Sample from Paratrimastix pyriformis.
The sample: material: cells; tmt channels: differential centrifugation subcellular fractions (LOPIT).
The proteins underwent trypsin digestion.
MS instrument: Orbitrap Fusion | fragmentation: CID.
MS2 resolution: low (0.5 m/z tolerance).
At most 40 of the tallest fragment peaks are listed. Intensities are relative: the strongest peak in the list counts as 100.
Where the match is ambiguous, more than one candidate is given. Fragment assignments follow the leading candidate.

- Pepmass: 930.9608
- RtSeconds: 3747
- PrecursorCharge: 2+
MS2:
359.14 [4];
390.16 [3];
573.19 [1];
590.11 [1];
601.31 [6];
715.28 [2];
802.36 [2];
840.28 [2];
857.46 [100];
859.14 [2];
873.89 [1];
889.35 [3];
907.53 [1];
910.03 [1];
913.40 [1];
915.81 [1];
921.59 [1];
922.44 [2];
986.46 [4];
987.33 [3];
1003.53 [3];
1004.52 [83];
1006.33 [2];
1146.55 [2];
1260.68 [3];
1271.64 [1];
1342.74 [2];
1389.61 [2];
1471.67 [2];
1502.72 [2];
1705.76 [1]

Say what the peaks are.
b1 359.14; y3 390.16; b3 601.31; b4 715.28; b5 802.36; y8-NH3 840.28; y8 857.46; b6 889.35; b7-H2O 986.46; b7 1004.52; y12 1260.68; b10 1271.64; b11 1342.74; b12 1471.67; y14 1502.72

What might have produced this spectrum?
{"[TMT6plex]-EIENSSDPGLAESQR": "99%"}